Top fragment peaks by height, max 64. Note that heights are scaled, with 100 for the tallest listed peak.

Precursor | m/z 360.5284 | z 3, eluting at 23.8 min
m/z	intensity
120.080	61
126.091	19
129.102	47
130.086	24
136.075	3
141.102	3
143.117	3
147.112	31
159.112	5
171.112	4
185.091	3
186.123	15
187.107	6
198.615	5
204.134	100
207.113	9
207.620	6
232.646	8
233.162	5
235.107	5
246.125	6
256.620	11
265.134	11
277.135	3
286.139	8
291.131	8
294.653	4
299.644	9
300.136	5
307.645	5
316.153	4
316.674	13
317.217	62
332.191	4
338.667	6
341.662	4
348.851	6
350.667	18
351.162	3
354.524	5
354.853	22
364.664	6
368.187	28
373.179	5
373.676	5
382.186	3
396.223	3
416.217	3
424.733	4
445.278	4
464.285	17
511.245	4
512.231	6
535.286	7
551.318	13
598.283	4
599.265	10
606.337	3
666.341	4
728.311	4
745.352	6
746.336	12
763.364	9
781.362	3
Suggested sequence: [Acetyl]-KKDDSFLGK
Match probability: 99%
Modified residues: acetylation on the N-terminus
Formula: C48H78N12O16
Calculated monoisotopic mass: 1078.5659 Da
Bond coverage: 7 of 8
From protein: Alpha-parvin (PARVA, Q9NVD7)
Assignments:
204.13 y2
317.22 y3
120.08 imm(F)
129.10 y1-H2O
147.11 y1
130.09 y1-NH3
354.85 precursor-NH3^3+
464.29 y4
186.12 y2-H2O
551.32 y5
746.34 b6-NH3
265.13 b4^2+
256.62 b4-NH3^2+
599.27 b5-NH3
207.11 int SF-CO
763.36 b6
299.64 b5-H2O^2+
232.65 y4^2+
207.62 b3^2+
512.23 b4-NH3
745.35 b6-H2O
187.11 y2-NH3
373.18 b6-H2O^2+
354.52 precursor-H2O^3+
159.11 y3^2+
235.11 int SF
300.14 b5-NH3^2+
198.62 b3-H2O^2+
598.28 b5-H2O
171.11 b1
666.34 y6
511.25 b4-H2O
396.22 b3-H2O
143.12 a1
382.19 b6^2+
141.10 b2-H2O^2+

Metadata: Material from Homo sapiens was analysed. The digesting enzyme was trypsin. Fragmentation | HCD.